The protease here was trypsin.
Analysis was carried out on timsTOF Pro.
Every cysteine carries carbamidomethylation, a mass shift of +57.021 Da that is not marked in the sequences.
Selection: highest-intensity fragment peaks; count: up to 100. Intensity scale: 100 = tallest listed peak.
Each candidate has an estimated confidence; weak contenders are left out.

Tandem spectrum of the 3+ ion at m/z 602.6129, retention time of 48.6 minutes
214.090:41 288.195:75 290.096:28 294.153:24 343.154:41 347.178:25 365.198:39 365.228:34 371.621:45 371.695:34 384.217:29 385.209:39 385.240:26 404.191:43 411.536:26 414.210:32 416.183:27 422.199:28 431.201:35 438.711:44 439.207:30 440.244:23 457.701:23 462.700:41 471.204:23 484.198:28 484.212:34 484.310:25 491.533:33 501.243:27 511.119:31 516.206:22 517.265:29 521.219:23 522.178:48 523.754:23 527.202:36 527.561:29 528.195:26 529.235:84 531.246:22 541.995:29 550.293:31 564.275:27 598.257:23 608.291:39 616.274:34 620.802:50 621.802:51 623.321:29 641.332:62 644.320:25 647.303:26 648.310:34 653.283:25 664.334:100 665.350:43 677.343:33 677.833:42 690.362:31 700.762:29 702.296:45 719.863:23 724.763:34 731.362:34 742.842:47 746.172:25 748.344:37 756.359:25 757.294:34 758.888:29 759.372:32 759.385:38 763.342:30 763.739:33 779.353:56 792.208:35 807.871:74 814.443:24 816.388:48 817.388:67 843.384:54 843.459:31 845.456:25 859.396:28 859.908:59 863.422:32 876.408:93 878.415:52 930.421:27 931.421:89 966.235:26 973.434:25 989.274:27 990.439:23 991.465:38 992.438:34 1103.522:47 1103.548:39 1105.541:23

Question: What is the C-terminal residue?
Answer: It is arginine (R).

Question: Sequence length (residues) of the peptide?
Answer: Its length is 15 residues.

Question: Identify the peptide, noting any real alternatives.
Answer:
  SSDYLHLNPDNFDIR, near certain

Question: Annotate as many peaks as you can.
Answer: 550.293 y4; 664.334 y5; 779.353 y6; 876.408 y7; 438.711 y7++; 990.439 y8; 1103.548 y9; 620.802 y10++; 677.343 y11++; 758.888 y12++; 859.908 y14++; 290.096 b3; 816.388 b7; 930.421 b8; 702.296 b12++; 385.209 y3-H2O; 647.303 y5-NH3; 859.396 y7-NH3; 973.434 y8-NH3; 807.871 y13-NH3++; 343.154 b6-H2O++; 414.210 internal-YLH; 529.235 internal-DYLH; 759.385 y12++ iso1

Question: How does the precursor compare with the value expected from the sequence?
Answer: We calculate m/z 602.6200, so the error is -11.7 ppm.